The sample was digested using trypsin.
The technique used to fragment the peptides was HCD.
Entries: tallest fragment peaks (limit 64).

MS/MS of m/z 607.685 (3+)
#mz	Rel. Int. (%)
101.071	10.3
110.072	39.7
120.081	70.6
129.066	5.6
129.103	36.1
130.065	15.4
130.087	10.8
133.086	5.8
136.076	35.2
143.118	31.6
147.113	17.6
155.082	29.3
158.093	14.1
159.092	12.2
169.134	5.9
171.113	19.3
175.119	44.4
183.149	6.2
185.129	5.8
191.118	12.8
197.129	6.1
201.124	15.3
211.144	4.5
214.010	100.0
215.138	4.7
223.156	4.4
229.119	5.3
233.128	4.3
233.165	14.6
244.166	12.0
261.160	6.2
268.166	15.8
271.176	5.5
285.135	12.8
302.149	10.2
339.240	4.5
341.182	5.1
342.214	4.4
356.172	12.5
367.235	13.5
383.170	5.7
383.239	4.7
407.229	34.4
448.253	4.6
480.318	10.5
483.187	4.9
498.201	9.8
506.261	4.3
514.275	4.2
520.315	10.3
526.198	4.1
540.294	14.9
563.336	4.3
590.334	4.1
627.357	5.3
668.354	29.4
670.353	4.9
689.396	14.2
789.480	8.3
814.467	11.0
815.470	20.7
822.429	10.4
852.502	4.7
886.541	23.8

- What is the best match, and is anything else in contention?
  * FHALAQPGLPGLVLPYK (confidence 99%)

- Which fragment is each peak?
  y1 at 147.113 | y3 at 407.229 | y4 at 520.315 | y8 at 886.541 | b2 at 285.135 | b3 at 356.172 | b5 at 540.294 | b6 at 668.354 | b8 at 822.429 | y1-H2O at 129.103 | y1-NH3 at 130.087 | internal-PGL at 268.166 | internal-PGLV at 367.235 | internal-PGLVL at 480.318 | Q immonium at 101.071 | H immonium at 110.072 | F immonium at 120.081 | Y immonium at 136.076

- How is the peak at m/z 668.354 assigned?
  m/z 668.354 is b6: the first 6 residues (FHALAQ), charge 1+.

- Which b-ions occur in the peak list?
  b2, b3, b5, b6 and b8.

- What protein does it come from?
  DNA replication factor Cdt1 (CDT1, Q9H211, Homo sapiens), residues 173 to 189.